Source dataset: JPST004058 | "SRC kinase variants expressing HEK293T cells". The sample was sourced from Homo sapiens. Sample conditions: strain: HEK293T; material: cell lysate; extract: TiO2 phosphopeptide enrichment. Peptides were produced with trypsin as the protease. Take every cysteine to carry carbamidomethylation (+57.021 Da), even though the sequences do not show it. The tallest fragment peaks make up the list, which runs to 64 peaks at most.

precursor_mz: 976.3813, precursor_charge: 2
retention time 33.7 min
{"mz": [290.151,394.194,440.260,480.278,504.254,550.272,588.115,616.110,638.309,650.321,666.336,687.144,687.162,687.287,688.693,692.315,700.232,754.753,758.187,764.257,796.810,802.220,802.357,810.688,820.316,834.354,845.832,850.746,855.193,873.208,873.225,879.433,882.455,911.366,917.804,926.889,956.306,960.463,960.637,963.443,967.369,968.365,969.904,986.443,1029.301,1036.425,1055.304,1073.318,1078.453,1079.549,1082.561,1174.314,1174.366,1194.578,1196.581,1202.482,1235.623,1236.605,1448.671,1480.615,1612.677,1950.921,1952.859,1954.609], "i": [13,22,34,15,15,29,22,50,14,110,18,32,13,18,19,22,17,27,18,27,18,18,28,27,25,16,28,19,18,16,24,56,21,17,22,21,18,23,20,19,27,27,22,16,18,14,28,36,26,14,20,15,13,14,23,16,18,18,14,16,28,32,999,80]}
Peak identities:
| m/z | ion |
|---|---|
| 650.321 | y5 |
| 879.433 | y7 |
| 1079.549 | y9 |
| 1194.578 | y10 |
| 616.110 | b3 |
| 687.144 | b4 |
| 758.187 | b5 |
| 873.208 | b6 |
| 1073.318 | b8 |
| 1174.366 | b9 |
| 1448.671 | y13-NH3 |
| 855.193 | b6-H2O |
| 1055.304 | b8-H2O |
| 588.115 | a3 |
| 967.369 | prec-H2O++ |
Shortlist:
  Y[+79.9663]Y[+79.9663]EAADTVTQFDNVR (0.99)
PTMs: phosphorylation on Y1 and phosphorylation on Y2
Molecular formula: C79H116N20O34P2
Monoisotopic mass: 1950.7438 Da
Precursor error: +2.2 ppm
Explained intensity: 19%
Bonds covered: 7 of 14
Protein match: SWI/SNF complex subunit SMARCC2 (SMARCC2, Q8TAQ2)
Precursor neutral mass: 1950.748 Da
Residues the ladder does not order: Y1-E3, T7-V8, F11-R15